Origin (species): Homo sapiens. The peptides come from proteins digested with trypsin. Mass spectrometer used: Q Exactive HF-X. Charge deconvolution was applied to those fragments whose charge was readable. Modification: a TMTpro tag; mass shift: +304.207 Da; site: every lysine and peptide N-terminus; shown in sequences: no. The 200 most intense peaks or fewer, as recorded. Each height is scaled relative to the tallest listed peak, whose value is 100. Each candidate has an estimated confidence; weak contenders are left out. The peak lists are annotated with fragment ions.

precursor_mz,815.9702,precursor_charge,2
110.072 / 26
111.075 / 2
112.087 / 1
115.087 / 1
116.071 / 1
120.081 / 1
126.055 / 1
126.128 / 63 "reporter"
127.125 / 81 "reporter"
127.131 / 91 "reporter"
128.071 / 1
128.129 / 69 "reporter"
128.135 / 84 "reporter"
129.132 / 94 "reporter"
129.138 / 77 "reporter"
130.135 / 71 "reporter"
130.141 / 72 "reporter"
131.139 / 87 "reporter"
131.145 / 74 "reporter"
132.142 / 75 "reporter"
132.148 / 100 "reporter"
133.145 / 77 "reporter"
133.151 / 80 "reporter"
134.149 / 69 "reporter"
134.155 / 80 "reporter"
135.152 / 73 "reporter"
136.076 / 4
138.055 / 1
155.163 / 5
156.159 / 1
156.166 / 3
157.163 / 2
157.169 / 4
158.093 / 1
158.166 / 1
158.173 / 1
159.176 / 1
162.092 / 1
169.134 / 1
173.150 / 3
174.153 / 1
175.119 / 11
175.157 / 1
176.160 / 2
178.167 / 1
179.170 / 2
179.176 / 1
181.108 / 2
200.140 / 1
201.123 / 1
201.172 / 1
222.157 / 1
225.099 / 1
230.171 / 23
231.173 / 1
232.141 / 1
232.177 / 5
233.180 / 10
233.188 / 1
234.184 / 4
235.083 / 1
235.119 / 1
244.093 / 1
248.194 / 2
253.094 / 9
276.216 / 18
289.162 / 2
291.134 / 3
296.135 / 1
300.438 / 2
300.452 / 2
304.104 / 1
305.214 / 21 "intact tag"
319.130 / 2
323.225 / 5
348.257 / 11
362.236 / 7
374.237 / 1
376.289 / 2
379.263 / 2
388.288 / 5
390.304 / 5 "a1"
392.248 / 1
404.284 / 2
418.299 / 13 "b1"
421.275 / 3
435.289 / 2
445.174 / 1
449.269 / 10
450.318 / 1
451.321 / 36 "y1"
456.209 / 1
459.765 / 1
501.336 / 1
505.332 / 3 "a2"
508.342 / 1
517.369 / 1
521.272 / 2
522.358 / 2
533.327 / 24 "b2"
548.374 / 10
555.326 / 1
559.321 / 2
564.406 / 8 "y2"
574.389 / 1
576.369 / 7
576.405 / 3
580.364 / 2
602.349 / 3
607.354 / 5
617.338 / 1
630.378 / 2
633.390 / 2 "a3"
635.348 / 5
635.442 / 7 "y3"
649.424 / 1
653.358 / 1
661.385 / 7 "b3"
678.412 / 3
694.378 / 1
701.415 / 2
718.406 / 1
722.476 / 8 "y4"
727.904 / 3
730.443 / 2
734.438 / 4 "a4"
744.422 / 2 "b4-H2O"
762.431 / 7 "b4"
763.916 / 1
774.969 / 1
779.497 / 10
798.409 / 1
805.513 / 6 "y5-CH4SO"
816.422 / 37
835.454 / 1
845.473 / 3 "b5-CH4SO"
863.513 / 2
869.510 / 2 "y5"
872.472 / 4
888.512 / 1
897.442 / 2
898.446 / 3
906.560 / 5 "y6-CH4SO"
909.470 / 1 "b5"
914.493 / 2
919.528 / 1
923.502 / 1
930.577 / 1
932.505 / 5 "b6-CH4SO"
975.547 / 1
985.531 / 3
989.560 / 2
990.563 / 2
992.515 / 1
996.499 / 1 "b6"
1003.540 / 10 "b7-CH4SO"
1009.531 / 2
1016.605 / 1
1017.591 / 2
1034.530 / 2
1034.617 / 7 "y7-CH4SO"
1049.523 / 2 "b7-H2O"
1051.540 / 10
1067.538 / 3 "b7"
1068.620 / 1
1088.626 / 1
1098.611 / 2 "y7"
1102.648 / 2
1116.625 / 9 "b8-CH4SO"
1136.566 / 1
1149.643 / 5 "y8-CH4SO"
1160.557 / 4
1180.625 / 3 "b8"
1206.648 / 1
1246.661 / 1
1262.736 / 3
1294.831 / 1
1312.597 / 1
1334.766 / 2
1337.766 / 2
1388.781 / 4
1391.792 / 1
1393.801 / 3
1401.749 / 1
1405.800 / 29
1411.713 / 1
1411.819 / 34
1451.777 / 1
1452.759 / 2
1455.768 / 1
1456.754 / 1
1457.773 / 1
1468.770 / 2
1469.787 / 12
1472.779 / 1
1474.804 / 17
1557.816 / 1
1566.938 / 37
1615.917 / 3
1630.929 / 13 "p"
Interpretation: LDQTM(+15.99)SALK
Estimated confidence: very strong
Also possible: nothing close
PTMs: oxidation on M5 | Chemical formula: C58[13C]14H125N13[15N]4O22S | Calculated mass: 1629.9257 Da | Share of listed intensity explained: 74% | Cleavages seen: 8 of 8 | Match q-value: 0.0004 | From protein: SLAIN motif-containing protein 2 (SLAIN2, Q9P270) | Residues: 174-182 | Taxon: Homo sapiens | Order not shown by the fragments: none